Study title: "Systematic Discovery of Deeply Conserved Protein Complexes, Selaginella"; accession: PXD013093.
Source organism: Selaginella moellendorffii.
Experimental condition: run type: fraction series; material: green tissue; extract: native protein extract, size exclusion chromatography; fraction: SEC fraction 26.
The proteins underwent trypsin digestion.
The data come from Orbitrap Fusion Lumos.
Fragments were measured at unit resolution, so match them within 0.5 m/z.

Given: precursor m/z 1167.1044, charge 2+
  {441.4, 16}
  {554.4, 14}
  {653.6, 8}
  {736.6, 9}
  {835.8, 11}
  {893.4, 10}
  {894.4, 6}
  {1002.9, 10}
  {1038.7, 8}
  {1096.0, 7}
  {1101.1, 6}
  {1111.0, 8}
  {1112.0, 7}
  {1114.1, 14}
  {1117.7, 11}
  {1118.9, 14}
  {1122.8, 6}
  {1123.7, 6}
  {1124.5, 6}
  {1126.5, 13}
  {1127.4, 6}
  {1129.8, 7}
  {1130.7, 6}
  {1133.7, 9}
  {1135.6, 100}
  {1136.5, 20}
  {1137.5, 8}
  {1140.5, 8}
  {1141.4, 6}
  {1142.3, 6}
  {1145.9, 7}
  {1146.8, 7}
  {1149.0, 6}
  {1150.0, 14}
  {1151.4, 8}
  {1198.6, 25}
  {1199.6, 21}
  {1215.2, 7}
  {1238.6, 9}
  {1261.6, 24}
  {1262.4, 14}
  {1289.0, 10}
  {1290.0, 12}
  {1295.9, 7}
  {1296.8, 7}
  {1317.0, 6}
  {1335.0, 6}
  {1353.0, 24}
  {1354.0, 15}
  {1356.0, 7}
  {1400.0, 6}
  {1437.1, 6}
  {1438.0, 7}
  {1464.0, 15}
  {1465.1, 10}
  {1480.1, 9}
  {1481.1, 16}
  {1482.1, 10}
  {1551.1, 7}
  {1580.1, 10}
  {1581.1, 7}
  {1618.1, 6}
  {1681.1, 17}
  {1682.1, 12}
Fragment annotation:
441.4 b4+
554.4 b5+
653.6 b6+
736.6 b7-H2O+
835.8 b8-H2O+
1038.7 b10+
1096.0 b11+
1111.0 y21++
1238.6 y11+
1290.0 b13+
1295.9 y12+
1335.0 y13-H2O+
1353.0 y13+
1354.0 y13+ iso1
1437.1 b14+
1481.1 y14+
1482.1 y14+ iso1
1551.1 b15+
1580.1 y15+
1581.1 y15+ iso1
1681.1 y16+
1682.1 y16+ iso1
Suggested sequence: [Acetyl]-ADIVLVTVQGGGHFNTGM[Oxidation]LFAK
ID confidence: 99%
Other contenders: nothing close
Elemental formula: C105H165N27O31S
Stretches of unproven order: D2-V4, G12-H13, T16-K22